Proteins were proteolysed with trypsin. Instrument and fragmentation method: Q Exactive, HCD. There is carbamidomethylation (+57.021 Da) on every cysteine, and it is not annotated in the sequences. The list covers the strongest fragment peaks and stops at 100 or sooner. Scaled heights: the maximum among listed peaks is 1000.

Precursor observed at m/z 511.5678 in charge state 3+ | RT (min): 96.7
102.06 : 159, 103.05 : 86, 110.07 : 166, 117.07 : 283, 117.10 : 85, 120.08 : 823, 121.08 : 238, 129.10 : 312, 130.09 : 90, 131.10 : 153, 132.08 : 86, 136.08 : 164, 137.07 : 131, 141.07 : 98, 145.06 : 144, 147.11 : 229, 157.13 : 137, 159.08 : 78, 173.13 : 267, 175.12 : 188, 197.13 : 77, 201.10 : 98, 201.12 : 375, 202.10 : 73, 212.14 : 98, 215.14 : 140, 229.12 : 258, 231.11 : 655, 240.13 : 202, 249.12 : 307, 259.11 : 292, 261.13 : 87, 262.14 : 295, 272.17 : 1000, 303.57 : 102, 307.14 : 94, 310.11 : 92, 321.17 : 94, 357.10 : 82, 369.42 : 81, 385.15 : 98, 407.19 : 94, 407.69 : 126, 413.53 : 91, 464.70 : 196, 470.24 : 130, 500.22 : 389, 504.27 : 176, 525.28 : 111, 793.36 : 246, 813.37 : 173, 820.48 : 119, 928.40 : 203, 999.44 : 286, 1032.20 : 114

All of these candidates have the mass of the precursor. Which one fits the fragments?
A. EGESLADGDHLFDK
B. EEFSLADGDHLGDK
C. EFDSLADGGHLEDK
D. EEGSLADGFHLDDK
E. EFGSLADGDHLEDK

Select E (EFGSLADGDHLEDK). b and y ion matches: 2 for A, 2 for B, 4 for C, 2 for D and 10 for E.

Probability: 99%
Fragment assignments: 120.08 imm F, 500.22 y9^2, 129.10 y1-H2O, 249.12 a2, 262.14 y2, 259.11 b2-H2O, 999.44 y9, 147.11 y1, 928.40 y8, 464.70 y8^2, 504.27 y4, 813.37 y7, 110.07 imm H, 102.06 a1, 407.19 y7^2, 321.17 y5^2, 310.11 internal GDH, 130.09 y1-NH3